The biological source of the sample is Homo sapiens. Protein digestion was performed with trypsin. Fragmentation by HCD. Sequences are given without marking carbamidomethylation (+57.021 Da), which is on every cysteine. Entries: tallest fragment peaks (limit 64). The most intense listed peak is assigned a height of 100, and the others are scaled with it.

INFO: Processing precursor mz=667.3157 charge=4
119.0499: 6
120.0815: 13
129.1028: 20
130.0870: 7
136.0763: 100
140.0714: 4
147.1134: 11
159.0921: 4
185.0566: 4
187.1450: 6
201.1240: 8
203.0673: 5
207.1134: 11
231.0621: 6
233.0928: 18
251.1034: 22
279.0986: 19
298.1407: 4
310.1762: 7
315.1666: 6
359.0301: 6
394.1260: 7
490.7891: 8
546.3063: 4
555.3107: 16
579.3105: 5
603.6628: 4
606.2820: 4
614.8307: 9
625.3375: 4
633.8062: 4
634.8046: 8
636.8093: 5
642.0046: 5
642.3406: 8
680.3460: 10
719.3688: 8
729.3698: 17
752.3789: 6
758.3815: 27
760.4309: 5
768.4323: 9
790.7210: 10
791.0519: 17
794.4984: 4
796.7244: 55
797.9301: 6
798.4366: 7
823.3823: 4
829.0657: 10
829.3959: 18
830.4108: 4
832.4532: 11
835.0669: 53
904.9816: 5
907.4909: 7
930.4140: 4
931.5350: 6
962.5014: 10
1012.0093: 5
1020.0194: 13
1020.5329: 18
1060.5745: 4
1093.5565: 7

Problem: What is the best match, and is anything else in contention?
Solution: YDDSFDDVDRTLDEWKRVTYK
P(correct): 0.99
Next best: none

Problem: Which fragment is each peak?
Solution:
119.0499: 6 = none
120.0815: 13 = imm F
129.1028: 20 = y(1)-H2O
130.0870: 7 = y(1)-NH3
136.0763: 100 = imm Y
140.0714: 4 = none
147.1134: 11 = y(1)
159.0921: 4 = imm W
185.0566: 4 = int(DS-H2O)
187.1450: 6 = none
201.1240: 8 = int(VT)
203.0673: 5 = int(DS)
207.1134: 11 = none
231.0621: 6 = int(DD)
233.0928: 18 = none
251.1034: 22 = a(2)
279.0986: 19 = b(2)
298.1407: 4 = none
310.1762: 7 = y(2)
315.1666: 6 = none
359.0301: 6 = none
394.1260: 7 = b(3)
490.7891: 8 = y(7)++
546.3063: 4 = y(8)-H2O++
555.3107: 16 = y(8)++
579.3105: 5 = none
603.6628: 4 = y(14)+++
606.2820: 4 = none
614.8307: 9 = none
625.3375: 4 = none
633.8062: 4 = none
634.8046: 8 = none
636.8093: 5 = none
642.0046: 5 = y(15)+++
642.3406: 8 = y(15)+++ 13C
680.3460: 10 = y(16)+++
719.3688: 8 = none
729.3698: 17 = y(17)+++
752.3789: 6 = none
758.3815: 27 = y(18)+++
760.4309: 5 = none
768.4323: 9 = none
790.7210: 10 = none
791.0519: 17 = none
794.4984: 4 = y(6)
796.7244: 55 = y(19)+++
797.9301: 6 = none
798.4366: 7 = none
823.3823: 4 = none
829.0657: 10 = none
829.3959: 18 = none
830.4108: 4 = none
832.4532: 11 = none
835.0669: 53 = y(20)+++
904.9816: 5 = y(14)++
907.4909: 7 = none
930.4140: 4 = none
931.5350: 6 = none
962.5014: 10 = y(15)++
1012.0093: 5 = none
1020.0194: 13 = y(16)++
1020.5329: 18 = none
1060.5745: 4 = none
1093.5565: 7 = y(17)++

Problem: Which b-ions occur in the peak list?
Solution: b2 and b3.

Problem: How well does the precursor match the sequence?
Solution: Calculation gives m/z 667.3147, hence an error of +1.5 ppm.